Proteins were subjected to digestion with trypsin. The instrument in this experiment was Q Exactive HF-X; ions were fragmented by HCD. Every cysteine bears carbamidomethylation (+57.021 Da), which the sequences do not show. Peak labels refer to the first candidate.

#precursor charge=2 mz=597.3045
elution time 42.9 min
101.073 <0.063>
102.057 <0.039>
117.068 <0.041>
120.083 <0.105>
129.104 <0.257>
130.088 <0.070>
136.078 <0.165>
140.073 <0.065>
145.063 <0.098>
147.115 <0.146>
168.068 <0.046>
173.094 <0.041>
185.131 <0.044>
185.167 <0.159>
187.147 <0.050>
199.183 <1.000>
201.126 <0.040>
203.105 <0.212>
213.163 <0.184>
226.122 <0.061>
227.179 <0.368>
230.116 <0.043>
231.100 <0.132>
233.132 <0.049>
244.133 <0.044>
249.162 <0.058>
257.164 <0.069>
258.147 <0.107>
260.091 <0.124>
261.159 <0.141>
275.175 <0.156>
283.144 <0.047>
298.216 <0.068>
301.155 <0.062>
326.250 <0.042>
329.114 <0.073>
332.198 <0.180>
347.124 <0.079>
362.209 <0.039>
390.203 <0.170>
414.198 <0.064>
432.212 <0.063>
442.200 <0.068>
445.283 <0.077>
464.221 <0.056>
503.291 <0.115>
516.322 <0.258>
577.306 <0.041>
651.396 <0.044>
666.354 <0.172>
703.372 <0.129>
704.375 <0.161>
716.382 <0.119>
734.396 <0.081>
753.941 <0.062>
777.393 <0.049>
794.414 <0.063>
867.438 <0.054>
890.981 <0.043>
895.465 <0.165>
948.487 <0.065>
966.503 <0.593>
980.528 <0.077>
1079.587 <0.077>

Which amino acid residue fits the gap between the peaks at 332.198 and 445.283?
A gap of 113.085 fits leucine or isoleucine (L/I), residue mass 113.084.

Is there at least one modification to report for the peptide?
Yes. On the peptide: dioxidation on W6.

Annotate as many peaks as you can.
y1 +K = 147.115 | y2 +N = 261.159 | y3 +A = 332.198 | y4 +I = 445.283 | y5 +A = 516.322 | y6 +W(diox) = 734.396 | b2 +SG = 145.063 | b3 +D = 260.091 | b4 +S = 347.124 | y1-H2O = 129.104 | y1-NH3 = 130.088 | y2-NH3 = 244.133 | b4-H2O = 329.114 | b5-H2O = 442.200 | a2 = 117.068

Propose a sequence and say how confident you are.
1. SGDSLW(diox)AIANK	90%

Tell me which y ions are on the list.
y1, y2, y3, y4, y5 and y6.